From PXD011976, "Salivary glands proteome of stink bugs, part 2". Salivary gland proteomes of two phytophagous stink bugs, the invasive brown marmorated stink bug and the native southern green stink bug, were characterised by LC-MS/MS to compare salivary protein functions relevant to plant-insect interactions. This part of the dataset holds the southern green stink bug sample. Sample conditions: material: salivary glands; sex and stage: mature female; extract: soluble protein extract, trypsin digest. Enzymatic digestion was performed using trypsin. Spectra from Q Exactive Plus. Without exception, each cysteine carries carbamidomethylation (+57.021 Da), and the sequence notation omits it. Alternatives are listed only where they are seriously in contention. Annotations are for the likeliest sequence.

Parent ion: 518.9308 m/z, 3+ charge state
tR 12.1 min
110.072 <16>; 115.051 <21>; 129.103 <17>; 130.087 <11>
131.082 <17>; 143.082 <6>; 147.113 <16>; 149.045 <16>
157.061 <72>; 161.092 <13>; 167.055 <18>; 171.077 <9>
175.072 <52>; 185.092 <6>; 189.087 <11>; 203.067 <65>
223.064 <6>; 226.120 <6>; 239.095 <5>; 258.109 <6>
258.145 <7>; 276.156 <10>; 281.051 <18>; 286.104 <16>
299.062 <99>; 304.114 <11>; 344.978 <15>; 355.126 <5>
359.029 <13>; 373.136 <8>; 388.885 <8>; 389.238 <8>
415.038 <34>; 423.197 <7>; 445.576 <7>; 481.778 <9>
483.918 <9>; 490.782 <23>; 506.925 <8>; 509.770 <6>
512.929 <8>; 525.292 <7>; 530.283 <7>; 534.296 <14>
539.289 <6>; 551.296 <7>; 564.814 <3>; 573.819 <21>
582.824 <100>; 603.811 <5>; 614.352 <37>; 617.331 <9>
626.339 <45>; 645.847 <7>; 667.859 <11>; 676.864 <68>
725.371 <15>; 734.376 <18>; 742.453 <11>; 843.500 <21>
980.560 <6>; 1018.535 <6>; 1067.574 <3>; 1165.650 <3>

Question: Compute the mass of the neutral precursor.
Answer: 1553.771 Da, the result of (m/z minus 1.00728) times 3.

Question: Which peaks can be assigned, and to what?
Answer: 110.072 = H immonium, 129.103 = y(1)-H2O, 130.087 = y(1)-NH3, 147.113 = y(1), 161.092 = int(TS-CO), 171.077 = int(TS-H2O), 175.072 = a(2), 185.092 = int(SP), 189.087 = int(TS), 203.067 = b(2), 226.120 = int(PQ), 258.145 = y(2)-H2O, 276.156 = y(2), 286.104 = b(3)-H2O, 304.114 = b(3), 373.136 = b(4)-H2O, 389.238 = y(3), 423.197 = int(PSHT), 481.778 = y(8)-H2O++, 490.782 = y(8)++, 512.929 = precursor-H2O+++, 525.292 = y(9)-H2O++, 534.296 = y(9)++, 551.296 = int(PSHTK), 573.819 = y(10)-H2O++, 582.824 = y(10)++, 614.352 = y(5), 617.331 = y(11)-H2O++, 626.339 = y(11)++, 667.859 = y(12)-H2O++, 676.864 = y(12)++, 725.371 = y(13)-H2O++, 734.376 = y(13)++, 742.453 = y(6), 843.500 = y(7), 980.560 = y(8)

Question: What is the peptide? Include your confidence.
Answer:
  SDTSPSHTKPQLEK - 99%

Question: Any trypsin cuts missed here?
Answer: No missed sites.

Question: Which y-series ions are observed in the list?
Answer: y1, y2, y3, y5, y6, y7, y8, y9, y10, y11, y12 and y13.